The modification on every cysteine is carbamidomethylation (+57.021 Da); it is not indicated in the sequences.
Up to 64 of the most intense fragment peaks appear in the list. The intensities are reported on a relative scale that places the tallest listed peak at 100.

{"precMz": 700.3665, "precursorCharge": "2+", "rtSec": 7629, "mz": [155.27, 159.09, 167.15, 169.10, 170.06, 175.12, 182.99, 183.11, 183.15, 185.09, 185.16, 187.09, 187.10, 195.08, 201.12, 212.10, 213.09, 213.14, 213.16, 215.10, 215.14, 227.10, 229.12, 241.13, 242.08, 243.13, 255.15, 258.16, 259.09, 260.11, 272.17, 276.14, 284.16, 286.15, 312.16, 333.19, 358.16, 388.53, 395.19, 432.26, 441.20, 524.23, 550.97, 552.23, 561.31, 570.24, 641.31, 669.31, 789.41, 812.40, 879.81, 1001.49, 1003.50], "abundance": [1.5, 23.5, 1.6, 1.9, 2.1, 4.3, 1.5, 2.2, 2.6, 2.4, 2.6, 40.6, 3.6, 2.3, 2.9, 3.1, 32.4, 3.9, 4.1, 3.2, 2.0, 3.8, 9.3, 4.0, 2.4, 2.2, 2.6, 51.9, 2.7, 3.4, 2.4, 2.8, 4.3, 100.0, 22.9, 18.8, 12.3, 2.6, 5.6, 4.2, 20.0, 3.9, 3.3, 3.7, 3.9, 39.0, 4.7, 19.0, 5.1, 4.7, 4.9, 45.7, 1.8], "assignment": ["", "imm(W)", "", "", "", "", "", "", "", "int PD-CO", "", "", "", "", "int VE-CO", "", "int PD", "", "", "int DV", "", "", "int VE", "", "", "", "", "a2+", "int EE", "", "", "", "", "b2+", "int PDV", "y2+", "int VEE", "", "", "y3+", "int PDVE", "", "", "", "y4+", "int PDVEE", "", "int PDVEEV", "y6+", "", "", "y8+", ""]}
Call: VWIPDVEEVWK
Estimated probability: 0.98
Runners-up: nothing close
Formula: C68H98N14O18
Monoisotopic mass: 1398.7184 Da
Error: +0.1 ppm
Intensity explained: 75%
Order not shown by the fragments: V1-W2, P4-D5, V6-E7, W10-K11

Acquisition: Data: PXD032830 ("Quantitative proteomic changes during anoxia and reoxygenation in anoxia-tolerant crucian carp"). Sample details: organism: Carassius carassius. Digestion protease: trypsin. Instrument of acquisition: Q Exactive.